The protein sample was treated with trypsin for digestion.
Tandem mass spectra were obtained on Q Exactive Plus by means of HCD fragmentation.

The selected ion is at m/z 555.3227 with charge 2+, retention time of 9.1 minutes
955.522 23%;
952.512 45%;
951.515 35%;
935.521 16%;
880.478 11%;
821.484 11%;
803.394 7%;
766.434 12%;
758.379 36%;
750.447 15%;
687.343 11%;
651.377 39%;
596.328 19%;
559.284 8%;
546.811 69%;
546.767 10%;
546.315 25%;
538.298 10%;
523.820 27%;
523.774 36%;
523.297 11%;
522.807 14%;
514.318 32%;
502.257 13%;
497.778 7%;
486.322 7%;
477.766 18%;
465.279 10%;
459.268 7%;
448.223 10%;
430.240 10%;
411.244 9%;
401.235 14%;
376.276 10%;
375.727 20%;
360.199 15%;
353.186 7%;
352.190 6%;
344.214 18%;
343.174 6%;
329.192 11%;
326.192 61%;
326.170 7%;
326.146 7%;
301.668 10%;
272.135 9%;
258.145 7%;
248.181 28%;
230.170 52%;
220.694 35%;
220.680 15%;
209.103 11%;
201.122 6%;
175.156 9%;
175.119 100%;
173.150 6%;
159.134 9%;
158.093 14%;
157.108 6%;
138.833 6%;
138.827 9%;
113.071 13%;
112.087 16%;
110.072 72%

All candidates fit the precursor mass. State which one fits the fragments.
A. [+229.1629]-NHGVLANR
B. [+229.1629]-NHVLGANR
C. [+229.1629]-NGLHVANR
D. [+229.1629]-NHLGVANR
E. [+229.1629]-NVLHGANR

C
b and y ions matched to peaks: 10 for A, 9 for B, 15 for C, 12 for D and 9 for E.

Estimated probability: 99%
Peaks accounted for:
- y1, 175.119
- immonium H, 110.072
- parent-NH3^2+, 546.811
- b4^2+, 326.192
- whole tag, 230.170
- b4, 651.377
- b3, 514.318
- parent-H2O^2+, 546.315
- b5^2+, 375.727
- y5, 596.328
- b1, 344.214
- immonium R-NH3, 112.087
- b7, 935.521
- b5, 750.447
- y3, 360.199
- b2, 401.235
- y1-NH3, 158.093
- y7, 766.434
- b6, 821.484
- y2-NH3, 272.135
- b6^2+, 411.244
- y4, 459.268
- a3, 486.322
- y3-NH3, 343.174
- y1-H2O, 157.108